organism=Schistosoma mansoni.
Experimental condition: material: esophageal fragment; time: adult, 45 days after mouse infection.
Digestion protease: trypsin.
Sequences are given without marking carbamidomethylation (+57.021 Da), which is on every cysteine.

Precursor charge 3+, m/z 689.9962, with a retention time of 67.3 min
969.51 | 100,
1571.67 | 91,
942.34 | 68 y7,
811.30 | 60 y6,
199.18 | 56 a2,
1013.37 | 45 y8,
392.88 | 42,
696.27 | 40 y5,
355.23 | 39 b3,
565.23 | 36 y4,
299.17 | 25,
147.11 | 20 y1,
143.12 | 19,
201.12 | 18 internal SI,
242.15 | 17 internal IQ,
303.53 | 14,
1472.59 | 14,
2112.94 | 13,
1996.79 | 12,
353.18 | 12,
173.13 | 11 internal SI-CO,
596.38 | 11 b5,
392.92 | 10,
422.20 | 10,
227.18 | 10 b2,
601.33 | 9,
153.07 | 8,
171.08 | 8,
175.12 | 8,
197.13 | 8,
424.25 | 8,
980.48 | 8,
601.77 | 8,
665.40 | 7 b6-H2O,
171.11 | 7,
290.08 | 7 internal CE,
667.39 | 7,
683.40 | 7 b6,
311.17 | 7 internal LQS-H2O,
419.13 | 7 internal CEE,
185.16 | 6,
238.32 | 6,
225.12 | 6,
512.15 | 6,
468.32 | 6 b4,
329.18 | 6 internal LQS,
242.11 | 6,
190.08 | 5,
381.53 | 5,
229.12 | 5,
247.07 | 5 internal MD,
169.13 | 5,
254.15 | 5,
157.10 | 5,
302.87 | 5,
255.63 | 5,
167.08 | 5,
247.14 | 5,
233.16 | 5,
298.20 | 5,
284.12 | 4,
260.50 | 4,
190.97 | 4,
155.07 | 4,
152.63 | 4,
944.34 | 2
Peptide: LIQLQSIASTAMDMCEEK
Conf.: 0.99
Mods: only the fixed ones
Formula: C85H146N22O31S3
Calculated monoisotopic mass: 2066.9686 Da
Precursor error: -0.9 ppm
Share of listed intensity explained: 46%
Organism: Schistosoma mansoni
Order not shown by the fragments: I7-T10, C15-E17